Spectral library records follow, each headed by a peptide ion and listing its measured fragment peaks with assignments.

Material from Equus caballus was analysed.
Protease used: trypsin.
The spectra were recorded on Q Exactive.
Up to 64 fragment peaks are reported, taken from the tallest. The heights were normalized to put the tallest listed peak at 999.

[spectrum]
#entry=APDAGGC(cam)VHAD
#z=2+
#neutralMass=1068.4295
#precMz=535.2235
|M/Z|relative abundance|ion|
|-----|-----|-----|
|110.07|999|immonium H|
|129.10|198||
|141.10|620|a2|
|167.06|379||
|169.10|238|b2|
|185.09|352|int PD-CO|
|209.10|226|int HA|
|213.09|985|int PD|
|239.09|231||
|284.12|648|b3|
|299.06|759||
|342.14|794|y3|
|359.03|136||
|448.41|179||
|499.70|313|y10++|
|582.25|268||
|715.28|305|y7|
|786.32|336|y8|
|901.35|539|y9|
|968.47|595||
Match confidence: high, 99%